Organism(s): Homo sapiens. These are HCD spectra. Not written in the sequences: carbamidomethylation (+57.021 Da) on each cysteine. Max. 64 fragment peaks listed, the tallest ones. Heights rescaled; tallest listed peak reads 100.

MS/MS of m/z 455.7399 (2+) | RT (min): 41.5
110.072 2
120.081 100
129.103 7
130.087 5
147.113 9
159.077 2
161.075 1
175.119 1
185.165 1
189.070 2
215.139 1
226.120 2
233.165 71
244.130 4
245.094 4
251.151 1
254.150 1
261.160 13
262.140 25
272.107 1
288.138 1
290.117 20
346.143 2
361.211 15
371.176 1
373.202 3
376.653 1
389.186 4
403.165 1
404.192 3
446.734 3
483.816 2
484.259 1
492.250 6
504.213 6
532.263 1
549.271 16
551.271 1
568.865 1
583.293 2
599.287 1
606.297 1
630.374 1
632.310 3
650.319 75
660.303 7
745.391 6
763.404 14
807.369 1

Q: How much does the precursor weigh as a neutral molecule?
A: It comes to 909.465 Da, via (m/z − 1.00728) × 2.

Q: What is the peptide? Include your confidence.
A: FLTGMVDK (99%)

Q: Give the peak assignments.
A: {"147.113": "y1+ +K", "262.140": "y2+ +D", "361.211": "y3+ +V", "492.250": "y4+ +M", "549.271": "y5+ +G", "650.319": "y6+ +T", "763.404": "y7+ +L", "261.160": "b2+ +FL", "129.103": "y1-H2O+", "130.087": "y1-NH3+", "244.130": "y2-H2O+", "632.310": "y6-H2O+", "745.391": "y7-H2O+", "373.202": "y7-H2O++", "532.263": "b5-H2O+", "233.165": "a2+", "446.734": "p-H2O++", "159.077": "int(TG)", "161.075": "int(GM-CO)", "189.070": "int(GM)", "215.139": "int(LT)", "272.107": "int(TGM-H2O)", "288.138": "int(GMV)", "290.117": "int(TGM)", "346.143": "int(MVD)", "389.186": "int(TGMV)", "403.165": "int(GMVD)", "120.081": "immonium F"}

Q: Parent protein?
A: Eukaryotic peptide chain release factor GTP-binding subunit ERF3B (GSPT2, Q8IYD1), residues 225 to 232.